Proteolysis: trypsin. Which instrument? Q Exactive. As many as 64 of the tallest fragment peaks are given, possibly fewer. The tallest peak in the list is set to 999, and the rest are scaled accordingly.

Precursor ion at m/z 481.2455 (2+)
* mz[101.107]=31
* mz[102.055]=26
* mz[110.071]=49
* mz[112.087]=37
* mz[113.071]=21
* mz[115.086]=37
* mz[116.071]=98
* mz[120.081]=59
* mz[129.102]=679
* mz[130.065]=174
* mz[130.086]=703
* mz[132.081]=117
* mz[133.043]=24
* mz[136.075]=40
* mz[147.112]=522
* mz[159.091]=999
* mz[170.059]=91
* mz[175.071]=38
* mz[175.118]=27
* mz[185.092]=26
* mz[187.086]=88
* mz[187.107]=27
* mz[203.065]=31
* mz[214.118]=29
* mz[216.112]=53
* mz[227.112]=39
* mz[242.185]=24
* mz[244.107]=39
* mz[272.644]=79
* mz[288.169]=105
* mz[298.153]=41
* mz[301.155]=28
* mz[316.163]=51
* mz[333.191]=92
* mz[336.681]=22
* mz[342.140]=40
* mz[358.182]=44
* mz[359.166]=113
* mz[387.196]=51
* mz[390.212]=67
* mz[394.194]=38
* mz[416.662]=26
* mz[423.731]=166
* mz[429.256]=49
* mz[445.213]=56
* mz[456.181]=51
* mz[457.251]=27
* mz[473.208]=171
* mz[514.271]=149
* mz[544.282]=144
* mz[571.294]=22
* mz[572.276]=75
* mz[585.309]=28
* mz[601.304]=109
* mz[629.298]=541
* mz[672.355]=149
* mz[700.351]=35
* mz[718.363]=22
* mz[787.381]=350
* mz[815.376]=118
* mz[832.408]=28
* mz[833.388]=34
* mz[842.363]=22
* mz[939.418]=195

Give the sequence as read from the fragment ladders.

The precursor sits at m/z 481.2455 with charge 2+, so the neutral mass is 960.476 Da.

Series: y; read from: C-terminus; start: water plus a proton (19.018):
y1 147.112: +128.094 = K
y2 333.191: +186.079 = W
y3 390.212: +57.021 = G
Last y ion to MH+: 571.27 = residues left unassigned

b series, read from the N-terminus, beginning at a proton (1.007):
b2 203.065: +202.058 = a mass that would fit A + M, or D + S
b3 359.166: +156.101 = R
b4 473.208: +114.042 = N
b5 572.276: +99.068 = V
b6 629.298: +57.022 = G
b7 815.376: +186.078 = W
MH+ less water exceeds the last b ion by 128.10, corresponding to K

That gives [gap 202.058]RNVGWK; these steps do not settle the rest.

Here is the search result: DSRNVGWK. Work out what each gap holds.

202.058 = DS (calculated 202.059)
Its calculated mass is 960.478 Da, and the precursor gives 960.476.

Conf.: secure, 99%
Marked peaks: {"immonium W": 159.09, "y1-NH3": 130.09, "y1-H2O": 129.10, "b6": 629.30, "y1": 147.11, "a7": 787.38, "b4": 473.21, "y7(2+)": 423.73, "a5": 544.28, "b7": 815.38, "b3": 359.17, "a6": 601.30, "y2": 333.19, "b5": 572.28, "y3": 390.21, "a4": 445.21, "int GW-CO": 216.11, "b4-NH3": 456.18, "y2-NH3": 316.16, "int SRN": 358.18, "b3-NH3": 342.14, "int GW": 244.11, "a2": 175.07, "immonium R-NH3": 112.09, "b2": 203.07, "immonium K": 101.11, "int NV": 214.12, "int SRNV": 457.25}